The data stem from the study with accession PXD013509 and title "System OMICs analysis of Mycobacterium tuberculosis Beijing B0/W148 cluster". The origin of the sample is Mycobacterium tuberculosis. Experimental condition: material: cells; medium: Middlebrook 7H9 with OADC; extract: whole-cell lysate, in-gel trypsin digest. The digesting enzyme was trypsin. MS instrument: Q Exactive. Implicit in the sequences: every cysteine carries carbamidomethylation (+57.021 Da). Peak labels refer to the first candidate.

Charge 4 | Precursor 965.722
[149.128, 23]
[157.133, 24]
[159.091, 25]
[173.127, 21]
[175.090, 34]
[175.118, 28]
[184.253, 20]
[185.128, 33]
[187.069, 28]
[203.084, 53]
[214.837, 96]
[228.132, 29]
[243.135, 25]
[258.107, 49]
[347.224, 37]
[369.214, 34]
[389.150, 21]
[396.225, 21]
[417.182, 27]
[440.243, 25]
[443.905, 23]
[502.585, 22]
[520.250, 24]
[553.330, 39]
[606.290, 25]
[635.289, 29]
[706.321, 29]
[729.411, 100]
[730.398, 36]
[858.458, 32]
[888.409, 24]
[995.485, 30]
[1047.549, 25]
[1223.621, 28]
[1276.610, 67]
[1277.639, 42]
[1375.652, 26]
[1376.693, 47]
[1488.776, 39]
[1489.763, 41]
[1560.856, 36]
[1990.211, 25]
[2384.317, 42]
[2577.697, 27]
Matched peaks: 347.22 [y3], 729.41 [y7], 858.46 [y8], 1223.62 [y11], 203.08 [b2], 417.18 [b4], 635.29 [b6], 706.32 [b7], 1489.76 [y14-H2O], 175.09 [a2], 258.11 [AAD internal]
Ranking:
1. MAVDAFASLAADAIEAAQQTFETANVLDHEPGLDLSK (toss-up, 60%)
2. another sequence or form (toss-up, 40%)